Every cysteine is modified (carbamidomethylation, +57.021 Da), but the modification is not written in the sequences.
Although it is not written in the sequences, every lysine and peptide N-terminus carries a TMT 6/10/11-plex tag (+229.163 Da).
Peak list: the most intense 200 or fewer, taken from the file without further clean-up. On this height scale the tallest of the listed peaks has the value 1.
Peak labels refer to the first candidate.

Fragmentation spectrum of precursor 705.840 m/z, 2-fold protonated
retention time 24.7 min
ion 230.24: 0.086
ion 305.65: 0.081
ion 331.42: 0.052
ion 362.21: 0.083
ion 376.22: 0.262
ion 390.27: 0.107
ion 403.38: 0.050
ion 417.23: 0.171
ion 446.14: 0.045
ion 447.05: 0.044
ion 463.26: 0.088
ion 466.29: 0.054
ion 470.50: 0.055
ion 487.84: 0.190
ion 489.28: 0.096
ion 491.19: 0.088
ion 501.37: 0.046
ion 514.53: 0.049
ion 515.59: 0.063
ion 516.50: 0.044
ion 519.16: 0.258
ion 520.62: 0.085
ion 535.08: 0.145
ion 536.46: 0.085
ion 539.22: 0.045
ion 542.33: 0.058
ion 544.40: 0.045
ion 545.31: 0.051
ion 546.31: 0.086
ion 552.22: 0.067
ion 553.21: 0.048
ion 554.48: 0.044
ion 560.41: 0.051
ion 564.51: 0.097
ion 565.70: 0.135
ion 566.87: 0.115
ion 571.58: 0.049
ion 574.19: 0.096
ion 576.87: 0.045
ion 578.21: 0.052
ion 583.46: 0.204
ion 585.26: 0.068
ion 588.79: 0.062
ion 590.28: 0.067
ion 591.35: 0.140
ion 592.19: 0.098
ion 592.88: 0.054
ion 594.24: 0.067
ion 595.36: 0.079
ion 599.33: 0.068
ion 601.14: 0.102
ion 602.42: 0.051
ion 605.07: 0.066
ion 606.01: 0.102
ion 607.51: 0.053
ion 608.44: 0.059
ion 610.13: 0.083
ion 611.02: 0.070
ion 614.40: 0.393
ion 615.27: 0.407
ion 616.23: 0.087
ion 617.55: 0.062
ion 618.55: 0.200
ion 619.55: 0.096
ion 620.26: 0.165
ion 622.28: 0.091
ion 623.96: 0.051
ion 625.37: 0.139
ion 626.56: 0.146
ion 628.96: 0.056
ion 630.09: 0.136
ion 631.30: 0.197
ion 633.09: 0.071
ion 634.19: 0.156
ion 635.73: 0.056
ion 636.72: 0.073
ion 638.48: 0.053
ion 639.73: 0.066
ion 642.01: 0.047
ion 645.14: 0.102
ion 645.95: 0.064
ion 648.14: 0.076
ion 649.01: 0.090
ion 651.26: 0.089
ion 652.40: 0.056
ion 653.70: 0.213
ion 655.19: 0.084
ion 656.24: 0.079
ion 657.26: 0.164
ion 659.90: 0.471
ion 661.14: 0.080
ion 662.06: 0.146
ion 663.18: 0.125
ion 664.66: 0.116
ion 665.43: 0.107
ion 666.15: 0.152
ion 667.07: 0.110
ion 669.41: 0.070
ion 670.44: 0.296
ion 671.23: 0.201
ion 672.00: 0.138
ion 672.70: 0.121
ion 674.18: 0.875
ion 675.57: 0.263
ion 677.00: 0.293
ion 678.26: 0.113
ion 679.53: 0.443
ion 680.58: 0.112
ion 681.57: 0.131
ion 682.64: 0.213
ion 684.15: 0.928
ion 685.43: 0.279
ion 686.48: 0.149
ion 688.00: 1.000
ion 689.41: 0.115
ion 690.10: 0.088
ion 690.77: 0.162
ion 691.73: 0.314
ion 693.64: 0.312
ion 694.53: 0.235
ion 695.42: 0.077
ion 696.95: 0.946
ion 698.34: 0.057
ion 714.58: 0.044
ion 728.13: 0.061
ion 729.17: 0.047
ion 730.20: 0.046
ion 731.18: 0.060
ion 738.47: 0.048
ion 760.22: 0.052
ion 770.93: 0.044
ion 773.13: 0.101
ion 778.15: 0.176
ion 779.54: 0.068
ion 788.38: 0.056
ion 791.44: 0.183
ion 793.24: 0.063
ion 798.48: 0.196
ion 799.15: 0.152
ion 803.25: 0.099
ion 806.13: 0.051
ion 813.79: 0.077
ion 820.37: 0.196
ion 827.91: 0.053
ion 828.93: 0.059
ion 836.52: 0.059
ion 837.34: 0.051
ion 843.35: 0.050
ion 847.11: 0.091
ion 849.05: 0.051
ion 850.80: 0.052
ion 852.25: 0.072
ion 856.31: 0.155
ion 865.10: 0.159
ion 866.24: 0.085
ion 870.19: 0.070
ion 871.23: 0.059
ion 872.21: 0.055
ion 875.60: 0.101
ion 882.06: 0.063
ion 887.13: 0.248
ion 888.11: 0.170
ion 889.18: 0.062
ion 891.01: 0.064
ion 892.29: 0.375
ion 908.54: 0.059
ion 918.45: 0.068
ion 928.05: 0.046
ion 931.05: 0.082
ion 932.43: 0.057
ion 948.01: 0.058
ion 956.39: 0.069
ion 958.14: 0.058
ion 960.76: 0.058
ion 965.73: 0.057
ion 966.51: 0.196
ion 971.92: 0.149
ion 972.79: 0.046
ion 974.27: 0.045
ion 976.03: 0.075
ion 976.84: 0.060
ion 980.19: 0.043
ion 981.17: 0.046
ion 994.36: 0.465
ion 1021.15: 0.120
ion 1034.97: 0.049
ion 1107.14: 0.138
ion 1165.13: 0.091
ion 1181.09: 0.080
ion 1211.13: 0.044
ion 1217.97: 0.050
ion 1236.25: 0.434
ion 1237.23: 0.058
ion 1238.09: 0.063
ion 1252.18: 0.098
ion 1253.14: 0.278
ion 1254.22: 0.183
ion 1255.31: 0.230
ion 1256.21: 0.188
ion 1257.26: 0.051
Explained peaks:
  417.23 y3+ +LER
  546.31 y4+ +E
  791.44 y7+ +SAS
  892.29 y8+ +T
  390.27 b1+ +C
  519.16 b2+ +E
  620.26 b3+ +T
  778.15 b5+ +SA
  994.36 b7+ +SE
  1236.25 b9+ +LE
  760.22 b5-H2O+
  362.21 a1+
  491.19 a2+
  696.95 prec-H2O++
  1237.23 b9+ M+1
Best candidate: CETSASELER (0.99)
Modifications: only the fixed ones
Molecular formula: C53[13C]4H96N15[15N]O23S
Theoretical neutral mass: 1409.6659 Da
Intensity explained: 14%
Backbone bonds with an ion: 7 of 9
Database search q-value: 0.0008
Source protein: Reduced folate transporter (SLC19A1, P41440)
Location: 220-229
Stretches of unproven order: S4-A5, L8-E9

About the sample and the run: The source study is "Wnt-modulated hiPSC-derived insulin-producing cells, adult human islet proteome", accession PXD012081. Taxonomy: Homo sapiens. Experimental condition: run type: fraction series; material: hiPSC-derived pancreatic endocrine cells and adult pancreatic islets (mixed in TMT pool); extract: basic pH reversed-phase peptide fraction. The peptides come from proteins digested with trypsin. The fragmentation method was CID, and the measurements were made on Orbitrap Fusion. The fragment scans are low resolution (about ±0.5 m/z).